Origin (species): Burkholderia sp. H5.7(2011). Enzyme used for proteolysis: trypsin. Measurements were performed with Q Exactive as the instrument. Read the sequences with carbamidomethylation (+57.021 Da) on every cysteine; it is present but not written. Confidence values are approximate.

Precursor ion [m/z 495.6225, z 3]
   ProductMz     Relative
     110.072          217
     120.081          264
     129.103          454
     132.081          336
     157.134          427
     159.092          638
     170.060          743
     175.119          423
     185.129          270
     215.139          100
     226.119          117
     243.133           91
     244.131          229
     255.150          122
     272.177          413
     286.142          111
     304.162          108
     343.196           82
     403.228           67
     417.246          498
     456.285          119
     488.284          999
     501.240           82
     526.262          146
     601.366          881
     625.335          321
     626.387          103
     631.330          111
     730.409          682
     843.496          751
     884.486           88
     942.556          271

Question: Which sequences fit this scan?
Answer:
#1 WIDKVLELALER [99%]

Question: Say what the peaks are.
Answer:
  157.13 int. LA-28
  159.09 imm W
  175.12 y1
  185.13 int. LA
  215.14 int. LE-28
  243.13 int. LE
  244.13 int. DK
  272.18 a2
  304.16 y2
  343.20 int. DKV
  417.25 y3
  456.29 int. IDKV
  488.28 y4
  526.26 b4-17
  601.37 y5
  625.34 b5-17
  730.41 y6
  843.50 y7
  884.49 b7
  942.56 y8

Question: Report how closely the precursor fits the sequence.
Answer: The error is +3.9 ppm relative to the theoretical m/z of 495.6206.

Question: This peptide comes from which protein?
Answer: Lon protease (lon, A0AA88Z565, Burkholderia cepacia), residues 764 to 775 (shared; other genes: 1).